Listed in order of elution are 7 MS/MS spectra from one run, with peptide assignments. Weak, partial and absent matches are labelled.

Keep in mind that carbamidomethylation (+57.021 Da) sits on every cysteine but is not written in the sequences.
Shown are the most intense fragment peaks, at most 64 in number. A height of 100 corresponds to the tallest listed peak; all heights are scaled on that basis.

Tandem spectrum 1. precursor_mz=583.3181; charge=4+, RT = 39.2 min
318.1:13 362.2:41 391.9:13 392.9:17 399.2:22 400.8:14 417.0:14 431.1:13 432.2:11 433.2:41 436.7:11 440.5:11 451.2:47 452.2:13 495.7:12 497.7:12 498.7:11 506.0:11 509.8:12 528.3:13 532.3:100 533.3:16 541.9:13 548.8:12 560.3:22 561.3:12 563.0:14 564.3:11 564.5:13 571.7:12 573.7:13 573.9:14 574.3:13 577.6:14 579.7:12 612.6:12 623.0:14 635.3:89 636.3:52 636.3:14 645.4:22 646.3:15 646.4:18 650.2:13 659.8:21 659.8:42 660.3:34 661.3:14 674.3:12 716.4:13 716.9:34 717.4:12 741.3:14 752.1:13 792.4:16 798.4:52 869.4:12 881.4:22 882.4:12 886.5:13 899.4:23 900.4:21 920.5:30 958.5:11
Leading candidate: EHALLAYTLGVK(gg)QM(ox)IVATNK (confidence 0.99)
Matched intensity: 47%; Order taken from the database: E1-L4, L5-A6, G10-K12, T18-K20
Fragment annotation:
318.1	b6++
362.2	y3+
433.2	y4+
451.2	b4+
452.2	b4+ isotope
532.3	y5+
533.3	y5+ isotope
635.3	b6+
645.4	y6+
659.8	y11++
716.9	y12++
792.4	y7+
798.4	b7+
881.4	b8-H2O+
882.4	b8-H2O+ isotope
899.4	b8+
920.5	y8+

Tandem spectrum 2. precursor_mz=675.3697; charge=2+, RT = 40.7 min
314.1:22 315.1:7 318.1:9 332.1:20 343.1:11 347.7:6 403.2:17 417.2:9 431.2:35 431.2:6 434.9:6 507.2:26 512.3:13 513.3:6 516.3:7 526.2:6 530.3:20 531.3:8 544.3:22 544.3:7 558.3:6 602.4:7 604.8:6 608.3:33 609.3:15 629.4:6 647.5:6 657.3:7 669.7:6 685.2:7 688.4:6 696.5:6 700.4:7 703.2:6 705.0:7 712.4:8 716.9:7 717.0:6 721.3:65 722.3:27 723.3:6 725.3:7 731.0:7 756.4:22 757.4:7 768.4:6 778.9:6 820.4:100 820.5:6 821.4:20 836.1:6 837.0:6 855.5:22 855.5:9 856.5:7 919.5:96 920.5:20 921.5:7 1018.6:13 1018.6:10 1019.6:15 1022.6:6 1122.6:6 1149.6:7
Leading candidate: LSMVVVLTAM(ox)NR (confidence 0.99)
Matched intensity: 59%; Order taken from the database: L1-S2, A9-R12
Fragment annotation:
314.1	b3-H2O+
332.1	b3+
403.2	a4+
431.2	b4+
507.2	y4+
512.3	b5-H2O+
530.3	b5+
531.3	b5+ isotope
608.3	y5+
609.3	y5+ isotope
629.4	b6+
721.3	y6+
722.3	y6+ isotope
820.4	y7+
919.5	y8+
920.5	y8+ isotope
1018.6	y9+
1149.6	y10+

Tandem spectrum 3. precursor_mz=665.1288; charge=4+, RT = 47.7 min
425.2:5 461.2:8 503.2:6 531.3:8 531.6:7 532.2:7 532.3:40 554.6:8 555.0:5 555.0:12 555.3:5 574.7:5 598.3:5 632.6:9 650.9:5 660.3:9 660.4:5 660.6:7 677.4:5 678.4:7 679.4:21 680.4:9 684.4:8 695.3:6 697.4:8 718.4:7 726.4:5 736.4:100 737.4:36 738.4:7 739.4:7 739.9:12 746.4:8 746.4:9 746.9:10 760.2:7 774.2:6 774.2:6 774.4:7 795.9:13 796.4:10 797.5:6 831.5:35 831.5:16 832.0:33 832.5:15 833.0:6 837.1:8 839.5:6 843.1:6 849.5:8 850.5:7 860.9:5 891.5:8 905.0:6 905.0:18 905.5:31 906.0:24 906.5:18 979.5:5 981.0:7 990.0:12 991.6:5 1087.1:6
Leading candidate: LKEAEIKHARLAMVAFLGFATAAAK (confidence 0.90)
Matched intensity: 47%; Order taken from the database: L1-I6, K7-M13, T21-K25
Fragment annotation:
461.2	y5+
531.3	b14+++
532.3	y6+
555.0	b15+++
679.4	y7+
680.4	y7+ isotope
684.4	b6+
718.4	y8-H2O+
736.4	y8+
737.4	y8+ isotope
746.9	b13++
795.9	b14++
831.5	b15++
849.5	y9+
905.5	b16++
990.0	b18++

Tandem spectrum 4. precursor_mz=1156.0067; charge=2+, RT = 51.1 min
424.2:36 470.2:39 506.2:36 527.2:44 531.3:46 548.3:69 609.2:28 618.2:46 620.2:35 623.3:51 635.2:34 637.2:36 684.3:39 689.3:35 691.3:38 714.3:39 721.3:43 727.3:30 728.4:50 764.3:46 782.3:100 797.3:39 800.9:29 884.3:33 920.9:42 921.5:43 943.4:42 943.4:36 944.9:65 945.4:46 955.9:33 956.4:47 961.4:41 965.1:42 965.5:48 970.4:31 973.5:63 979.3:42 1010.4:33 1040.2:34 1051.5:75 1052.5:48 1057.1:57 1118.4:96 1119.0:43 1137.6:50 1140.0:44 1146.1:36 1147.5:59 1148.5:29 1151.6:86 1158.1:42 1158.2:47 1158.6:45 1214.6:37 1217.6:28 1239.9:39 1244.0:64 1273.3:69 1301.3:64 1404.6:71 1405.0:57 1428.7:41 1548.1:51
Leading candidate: EFDDQFTDVYSTYTAYAFK (confidence 0.90)
Matched intensity: 14%; Order taken from the database: E1-Q5, D8-V9, S11-K19
Fragment annotation:
618.2	b5-NH3+
635.2	b5+
764.3	b6-H2O+
782.3	b6+
1051.5	y9+
1052.5	y9+ isotope
1214.6	y10+
1428.7	y12+

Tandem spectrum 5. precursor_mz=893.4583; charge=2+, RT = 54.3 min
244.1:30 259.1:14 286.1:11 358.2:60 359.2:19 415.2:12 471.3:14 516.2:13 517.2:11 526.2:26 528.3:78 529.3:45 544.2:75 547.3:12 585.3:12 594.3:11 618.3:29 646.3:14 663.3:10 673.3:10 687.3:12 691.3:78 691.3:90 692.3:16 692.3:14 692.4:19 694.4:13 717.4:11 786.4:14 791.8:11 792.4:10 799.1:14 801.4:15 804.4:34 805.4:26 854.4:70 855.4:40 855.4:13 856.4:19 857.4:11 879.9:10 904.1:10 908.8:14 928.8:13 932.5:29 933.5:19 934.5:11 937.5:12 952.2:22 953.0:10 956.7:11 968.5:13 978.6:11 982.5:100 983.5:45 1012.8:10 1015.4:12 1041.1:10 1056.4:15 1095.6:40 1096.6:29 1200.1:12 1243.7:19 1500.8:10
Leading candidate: SVVEEFLQYYGLNPK (confidence 0.99)
Matched intensity: 57%; Order taken from the database: S1-V3, P14-K15
Fragment annotation:
244.1	y2+
286.1	b3+
358.2	y3+
359.2	y3+ isotope
415.2	b4+
471.3	y4+
516.2	a5+
526.2	b5-H2O+
528.3	y5+
544.2	b5+
663.3	a6+
673.3	b6-H2O+
691.3	b6+ or y6+
786.4	b7-H2O+
804.4	b7+
854.4	y7+
855.4	y7+ isotope
932.5	b8+
933.5	b8+ isotope
982.5	y8+
983.5	y8+ isotope
1095.6	y9+
1096.6	y9+ isotope
1500.8	y12+

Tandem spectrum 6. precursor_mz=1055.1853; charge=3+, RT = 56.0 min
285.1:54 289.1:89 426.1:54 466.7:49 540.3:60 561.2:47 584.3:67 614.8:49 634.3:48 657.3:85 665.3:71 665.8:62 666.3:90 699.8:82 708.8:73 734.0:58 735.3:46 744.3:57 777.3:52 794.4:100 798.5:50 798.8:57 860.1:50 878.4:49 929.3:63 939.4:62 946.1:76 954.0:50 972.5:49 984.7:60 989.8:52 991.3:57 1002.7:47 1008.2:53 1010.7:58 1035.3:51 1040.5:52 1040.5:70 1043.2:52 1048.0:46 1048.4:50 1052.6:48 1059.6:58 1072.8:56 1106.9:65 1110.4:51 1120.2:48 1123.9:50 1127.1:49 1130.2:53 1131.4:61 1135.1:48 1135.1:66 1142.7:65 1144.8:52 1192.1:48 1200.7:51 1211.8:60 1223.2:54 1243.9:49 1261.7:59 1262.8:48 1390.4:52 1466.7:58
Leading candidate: NQALIQM(ox)DSVAAASAVLNFYTTGYTEVGGR (confidence 0.60)
Fragment annotation:
289.1	y3+
540.3	b5+
744.3	b15++
794.4	b16++
939.4	y9+
954.0	y18++
1040.5	y10+
1192.1	b23++
1466.7	b28++

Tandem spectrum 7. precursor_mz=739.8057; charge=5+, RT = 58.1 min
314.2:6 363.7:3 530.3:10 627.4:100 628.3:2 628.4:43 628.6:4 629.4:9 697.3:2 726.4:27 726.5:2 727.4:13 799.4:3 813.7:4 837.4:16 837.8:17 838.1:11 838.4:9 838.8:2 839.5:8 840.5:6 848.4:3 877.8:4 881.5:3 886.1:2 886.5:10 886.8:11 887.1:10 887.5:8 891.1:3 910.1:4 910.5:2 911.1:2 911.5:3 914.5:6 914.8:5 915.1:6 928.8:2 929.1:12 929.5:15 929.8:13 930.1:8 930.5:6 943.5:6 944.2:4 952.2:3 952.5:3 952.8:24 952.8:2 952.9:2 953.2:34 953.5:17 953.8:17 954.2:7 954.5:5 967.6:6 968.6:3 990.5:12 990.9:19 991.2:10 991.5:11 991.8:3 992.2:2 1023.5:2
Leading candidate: DPNALERFRVSEVFHGRLAMLAFAGALVPELLR (confidence 0.90)
Matched intensity: 40%; Order taken from the database: D1-F8, R9-A22, E30-R33
Fragment annotation:
530.3	y4+
627.4	y5+
628.3	y5+ isotope
726.4	y6+
837.8	b22+++
886.8	b23+++
910.5	y8+
929.5	b25+++
943.5	b8+
953.2	b26+++
967.6	y9+
968.6	y9+ isotope
990.9	b27+++

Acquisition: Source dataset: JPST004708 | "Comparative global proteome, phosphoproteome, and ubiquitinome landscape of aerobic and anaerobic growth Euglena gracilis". The material is from Euglena gracilis. enzyme=trypsin. Low-resolution MS/MS; allow 0.5 m/z on fragment masses.